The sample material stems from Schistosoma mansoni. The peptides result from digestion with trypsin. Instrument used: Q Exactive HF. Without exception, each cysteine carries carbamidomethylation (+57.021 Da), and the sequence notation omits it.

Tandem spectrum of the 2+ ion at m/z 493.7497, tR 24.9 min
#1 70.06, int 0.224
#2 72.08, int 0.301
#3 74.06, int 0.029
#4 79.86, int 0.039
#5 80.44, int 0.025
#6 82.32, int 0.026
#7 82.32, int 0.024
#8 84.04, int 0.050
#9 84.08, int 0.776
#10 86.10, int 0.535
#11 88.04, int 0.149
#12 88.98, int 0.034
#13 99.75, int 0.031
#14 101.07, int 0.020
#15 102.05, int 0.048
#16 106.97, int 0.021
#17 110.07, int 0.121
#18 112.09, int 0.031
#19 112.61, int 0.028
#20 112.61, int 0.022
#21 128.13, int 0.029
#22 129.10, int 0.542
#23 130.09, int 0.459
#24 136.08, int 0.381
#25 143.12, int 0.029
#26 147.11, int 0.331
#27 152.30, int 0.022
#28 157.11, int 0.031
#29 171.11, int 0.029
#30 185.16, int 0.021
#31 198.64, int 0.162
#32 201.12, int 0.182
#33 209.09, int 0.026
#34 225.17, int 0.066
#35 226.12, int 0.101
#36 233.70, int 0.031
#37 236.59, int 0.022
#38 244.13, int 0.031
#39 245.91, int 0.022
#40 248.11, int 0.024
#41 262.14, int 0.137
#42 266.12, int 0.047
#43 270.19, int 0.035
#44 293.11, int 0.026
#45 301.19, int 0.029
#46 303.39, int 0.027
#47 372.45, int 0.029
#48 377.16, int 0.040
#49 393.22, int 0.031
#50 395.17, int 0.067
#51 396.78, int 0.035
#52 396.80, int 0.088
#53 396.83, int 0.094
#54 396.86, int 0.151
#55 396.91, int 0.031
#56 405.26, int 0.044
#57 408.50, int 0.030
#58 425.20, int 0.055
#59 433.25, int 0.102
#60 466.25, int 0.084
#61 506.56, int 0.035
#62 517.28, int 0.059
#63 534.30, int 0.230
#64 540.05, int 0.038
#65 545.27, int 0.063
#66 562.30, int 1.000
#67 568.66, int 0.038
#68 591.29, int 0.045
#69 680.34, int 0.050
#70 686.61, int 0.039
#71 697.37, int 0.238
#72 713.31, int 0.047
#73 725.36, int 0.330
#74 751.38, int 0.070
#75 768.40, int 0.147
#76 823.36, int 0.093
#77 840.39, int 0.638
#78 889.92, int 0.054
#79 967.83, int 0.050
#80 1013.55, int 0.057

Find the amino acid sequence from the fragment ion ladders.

For precursor m/z 493.7497 and charge 2+: neutral mass 985.485 Da.

y series, reading in from the C-terminus, initial value water plus a proton (19.018):
y1 147.11: +128.09 = K
y2 262.14: +115.03 = D
y3 425.20: +163.06 = Y
Final y -> MH+: 561.29 = a gap, not read here

b series, reading in from the N-terminus, initial value a proton (1.007):
b2 270.19: +269.18 = a gap, perhaps L/I + R
b3 433.25: +163.06 = Y
b4 562.30: +129.05 = E
b5 725.36: +163.06 = Y
b6 840.39: +115.03 = D
Last b -> MH+ - H2O (whole peptide): 128.09 = K

Together the steps give [269.18 Da]YEYDK, with each open stretch written as its mass.

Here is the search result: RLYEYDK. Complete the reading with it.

RL weighs 269.185, for the gap of 269.18.
Whole peptide: calculated 985.487 Da, measured 985.485.

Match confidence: 0.99
Fragment annotation: 84.04 -> imm(E-H2O), 84.08 -> imm(K-NH3), 86.10 -> imm(L/I), 88.04 -> imm(D), 102.05 -> imm(E), 112.09 -> imm(R-NH3), 129.10 -> y1-H2O, 130.09 -> y1-NH3, 136.08 -> imm(Y), 147.11 -> y1, 244.13 -> y2-H2O, 262.14 -> y2, 270.19 -> b2, 293.11 -> int YE, 405.26 -> a3, 425.20 -> y3, 433.25 -> b3, 534.30 -> a4, 545.27 -> b4-NH3, 562.30 -> b4, 697.37 -> a5, 725.36 -> b5, 823.36 -> b6-NH3, 840.39 -> b6